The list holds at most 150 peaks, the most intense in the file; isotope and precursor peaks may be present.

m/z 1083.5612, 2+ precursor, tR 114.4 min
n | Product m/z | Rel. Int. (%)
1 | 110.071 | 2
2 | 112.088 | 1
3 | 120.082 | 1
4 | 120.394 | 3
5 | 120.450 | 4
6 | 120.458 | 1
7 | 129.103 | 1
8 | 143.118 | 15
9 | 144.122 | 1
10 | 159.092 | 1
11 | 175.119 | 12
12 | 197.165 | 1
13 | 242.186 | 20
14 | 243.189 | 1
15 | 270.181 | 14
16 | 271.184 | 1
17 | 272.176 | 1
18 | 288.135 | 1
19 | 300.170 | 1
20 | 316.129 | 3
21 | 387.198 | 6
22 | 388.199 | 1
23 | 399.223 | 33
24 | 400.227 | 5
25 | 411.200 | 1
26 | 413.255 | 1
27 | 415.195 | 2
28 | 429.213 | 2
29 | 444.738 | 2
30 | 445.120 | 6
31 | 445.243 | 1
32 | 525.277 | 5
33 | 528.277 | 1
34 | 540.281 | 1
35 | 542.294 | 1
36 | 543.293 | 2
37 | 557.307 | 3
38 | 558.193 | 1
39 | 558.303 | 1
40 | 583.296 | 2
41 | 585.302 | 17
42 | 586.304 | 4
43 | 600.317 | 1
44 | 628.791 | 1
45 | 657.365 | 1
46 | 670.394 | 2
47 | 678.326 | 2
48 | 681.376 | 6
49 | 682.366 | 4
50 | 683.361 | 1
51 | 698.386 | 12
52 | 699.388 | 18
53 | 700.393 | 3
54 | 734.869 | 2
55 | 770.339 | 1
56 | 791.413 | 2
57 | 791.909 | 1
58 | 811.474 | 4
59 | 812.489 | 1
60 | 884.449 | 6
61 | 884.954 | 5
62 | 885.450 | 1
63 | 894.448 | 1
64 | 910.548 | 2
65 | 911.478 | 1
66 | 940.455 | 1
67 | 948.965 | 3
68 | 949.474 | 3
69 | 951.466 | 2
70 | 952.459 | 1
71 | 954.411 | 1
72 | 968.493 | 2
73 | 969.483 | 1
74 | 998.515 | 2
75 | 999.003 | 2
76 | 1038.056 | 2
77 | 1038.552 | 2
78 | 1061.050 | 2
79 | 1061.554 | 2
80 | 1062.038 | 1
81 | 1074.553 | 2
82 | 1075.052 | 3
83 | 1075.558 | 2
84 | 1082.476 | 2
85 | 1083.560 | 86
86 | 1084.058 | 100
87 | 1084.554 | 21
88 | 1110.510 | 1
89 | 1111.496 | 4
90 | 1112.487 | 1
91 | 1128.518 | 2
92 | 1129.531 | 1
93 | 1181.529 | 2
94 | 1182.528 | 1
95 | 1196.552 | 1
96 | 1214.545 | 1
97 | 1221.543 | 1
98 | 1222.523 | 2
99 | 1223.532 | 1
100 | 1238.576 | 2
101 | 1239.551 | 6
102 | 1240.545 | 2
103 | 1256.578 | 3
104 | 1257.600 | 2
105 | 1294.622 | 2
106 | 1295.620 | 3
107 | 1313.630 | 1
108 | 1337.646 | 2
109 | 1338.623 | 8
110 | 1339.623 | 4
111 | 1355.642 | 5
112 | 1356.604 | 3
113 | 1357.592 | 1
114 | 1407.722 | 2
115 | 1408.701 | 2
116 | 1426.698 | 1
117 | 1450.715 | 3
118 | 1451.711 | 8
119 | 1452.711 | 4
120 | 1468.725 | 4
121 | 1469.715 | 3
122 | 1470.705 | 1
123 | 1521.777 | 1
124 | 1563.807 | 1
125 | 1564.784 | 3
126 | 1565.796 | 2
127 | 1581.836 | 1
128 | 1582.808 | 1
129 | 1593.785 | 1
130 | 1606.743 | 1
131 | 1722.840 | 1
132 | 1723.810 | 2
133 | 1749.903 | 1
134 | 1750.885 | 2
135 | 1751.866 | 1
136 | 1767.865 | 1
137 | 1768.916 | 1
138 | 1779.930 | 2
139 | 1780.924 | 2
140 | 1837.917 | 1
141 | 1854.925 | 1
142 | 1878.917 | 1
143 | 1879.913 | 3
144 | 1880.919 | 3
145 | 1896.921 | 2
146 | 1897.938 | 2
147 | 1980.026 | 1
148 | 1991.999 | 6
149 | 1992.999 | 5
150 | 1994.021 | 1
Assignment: (+57.02)-LVEWIIVQC(+57.02)GPDVGRPDR
Confidence: 0.90
Mods: carbamidomethylation on the N-terminus and carbamidomethylation on C9 | Molecular formula: C95H152N28O28S | Theoretical neutral mass: 2165.1052 Da | Matched intensity: 86% | Bond coverage: 15 of 17 | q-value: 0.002 | From protein: Transgelin (TAGLN, Q01995) | Protein positions: 30-47 | Organism: Homo sapiens | Measured neutral mass: 2165.108 Da
Peak identities: 112.088 R-NH3 immonium, 143.118 a1, 144.122 a1 iso1, 159.092 W immonium, 175.119 y1, 242.186 a2, 243.189 a2 iso1, 270.181 b2, 271.184 b2 iso1, 272.176 int(WI-CO), 288.135 int(EW-CO), 300.170 int(WI), 316.129 int(EW), 387.198 y3, 388.199 y3 iso1, 399.223 b3, 400.227 b3 iso1, 411.200 int(EWI-H2O), 413.255 int(WII), 415.195 int(VEW), 429.213 int(EWI), 525.277 int(PDVGR), 528.277 int(VEWI), 542.294 int(EWII), 543.293 y4, 557.307 a4, 583.296 y5-NH3, 585.302 b4, 586.304 b4 iso1, 600.317 y5, 628.791 y11^2, 670.394 a5, 678.326 y12^2, 681.376 y6-H2O, 682.366 y6-NH3, 698.386 b5, 699.388 y6, 700.393 y6 iso1, 734.869 y13^2, 791.413 y14^2, 791.909 y14^2 iso1, 811.474 b6, 884.449 y15^2, 884.954 y15^2 iso1, 885.450 y15^2 iso2, 894.448 y8-NH3, 910.548 b7, 911.478 y8, 948.965 y16^2, 949.474 y16^2 iso1, 951.466 y9-NH3, 968.493 y9, 998.515 y17^2, 1074.553 prec-H2O^2, 1075.052 prec-NH3^2, 1075.558 prec-NH3^2 iso1, 1083.560 prec^2, 1084.058 prec^2 iso1, 1084.554 prec^2 iso2, 1110.510 y10-H2O, 1111.496 y10-NH3, 1128.518 y10, 1238.576 y11-H2O, 1239.551 y11-NH3, 1240.545 y11-NH3 iso1, 1256.578 y11, 1337.646 y12-H2O, 1338.623 y12-NH3, 1339.623 y12-NH3 iso1, 1355.642 y12, 1450.715 b12-NH3, 1451.711 y13-NH3, 1452.711 y13-NH3 iso1, 1468.725 y13, 1563.807 y14-H2O, 1564.784 y14-NH3, 1565.796 y14-NH3 iso1, 1581.836 y14, 1749.903 y15-H2O, 1750.885 y15-NH3, 1767.865 y15, 1779.930 b15, 1780.924 b15 iso1, 1878.917 y16-H2O, 1879.913 y16-NH3, 1880.919 y16-NH3 iso1, 1896.921 y16, 1897.938 y16 iso1, 1991.999 b17, 1992.999 b17 iso1

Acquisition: This one is from Homo sapiens. Sample details: material: umbilical artery; treatment: native (not decellularized). Proteolysis: trypsin. Fragmentation by HCD; spectra measured on LTQ.